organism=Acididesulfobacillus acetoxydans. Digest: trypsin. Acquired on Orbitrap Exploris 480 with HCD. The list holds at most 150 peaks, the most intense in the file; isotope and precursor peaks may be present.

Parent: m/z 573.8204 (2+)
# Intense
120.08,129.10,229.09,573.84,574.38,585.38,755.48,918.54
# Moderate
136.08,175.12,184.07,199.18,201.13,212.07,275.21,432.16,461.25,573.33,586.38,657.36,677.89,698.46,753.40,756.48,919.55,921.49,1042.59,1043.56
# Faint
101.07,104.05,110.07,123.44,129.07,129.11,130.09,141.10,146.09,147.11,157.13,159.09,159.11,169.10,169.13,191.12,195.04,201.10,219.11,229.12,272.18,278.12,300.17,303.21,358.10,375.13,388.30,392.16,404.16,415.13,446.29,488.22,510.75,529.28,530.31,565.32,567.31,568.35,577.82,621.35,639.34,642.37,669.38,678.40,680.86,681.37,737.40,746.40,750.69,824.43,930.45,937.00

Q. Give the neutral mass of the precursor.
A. The m/z less the proton mass (1.00728), all multiplied by 2, is 1145.626 Da.

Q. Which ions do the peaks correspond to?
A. y(5) (585.38); y(7) (755.48); y(8) (918.54); b(2) (229.09); y(5) iso1 (586.38); y(7) iso1 (756.48); imm(Y) (136.08); b(2)-NH3 (212.07); y(1) (175.12); y(8) iso1 (919.55); b(4)-NH3 (432.16); y(6) (698.46); b(3)-NH3 (375.13); b(3) (392.16); y(5)-NH3 (568.35); imm(R) (129.11)

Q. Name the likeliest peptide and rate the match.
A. NNYGLPSLLR 0.99

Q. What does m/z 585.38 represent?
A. That's y(5) at m/z 585.38, in other words the last 5 residues (PSLLR), charge 1+.

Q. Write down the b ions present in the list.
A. b2 and b3.

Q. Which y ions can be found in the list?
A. y1, y5, y6, y7 and y8.

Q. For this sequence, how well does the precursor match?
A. Expected m/z 573.8169; deviation +6.0 ppm.